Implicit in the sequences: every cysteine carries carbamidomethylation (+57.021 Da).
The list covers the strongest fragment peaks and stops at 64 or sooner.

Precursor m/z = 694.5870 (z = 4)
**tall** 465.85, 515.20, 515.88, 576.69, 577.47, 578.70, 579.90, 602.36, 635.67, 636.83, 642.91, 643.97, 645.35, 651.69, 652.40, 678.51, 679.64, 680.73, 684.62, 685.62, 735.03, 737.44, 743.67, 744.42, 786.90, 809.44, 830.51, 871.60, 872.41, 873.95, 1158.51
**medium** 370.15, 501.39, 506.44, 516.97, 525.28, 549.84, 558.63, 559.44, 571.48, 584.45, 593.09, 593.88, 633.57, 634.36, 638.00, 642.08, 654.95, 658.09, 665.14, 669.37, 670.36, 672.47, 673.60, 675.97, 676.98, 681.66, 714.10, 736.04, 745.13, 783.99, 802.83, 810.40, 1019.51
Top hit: TMHGHDHNVSSVAIMPNGDHIVSASR(+6) (90%)
Modified residues: a heavy SILAC label on R26
Monoisotopic mass: 2774.3072 Da
Precursor mass error: +4.2 ppm
Explained intensity: 39%
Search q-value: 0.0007
Protein: Platelet-activating factor acetylhydrolase IB subunit beta (Pafah1b1, P63005)
Residues: 187-212
Residues the ladder does not order: T1-H3, G4-N8, A13-I14, P16-I21, V22-R26
Matched peaks: 525.28: y5 | 1158.51: y11 | 579.90: y11^2 | 645.35: y12^2 +M | 737.44: y14^2 +AI | 786.90: y15^2 +V | 830.51: y16^2 +S | 873.95: y17^2 +S | 370.15: b3 +TMH | 465.85: b8^2 | 515.20: b9^2 +V | 602.36: b11^2 +SS | 651.69: b12^2 +V | 809.44: b15^2 +AIM | 678.51: b13-18^2 | 735.03: b14-18^2

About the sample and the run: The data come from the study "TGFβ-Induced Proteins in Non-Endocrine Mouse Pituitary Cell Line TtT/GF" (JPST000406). Sample source (organism): Mus musculus. Conditions of this sample: strain: TtT/GF; material: cultured cells; silac mix: vehicle (light) and SB431542 TGFβ receptor I inhibitor (heavy); fraction: fraction 14. Proteolysis was carried out with trypsin. Data acquired on LTQ Orbitrap. Expect fragment mass errors of up to 0.5 m/z.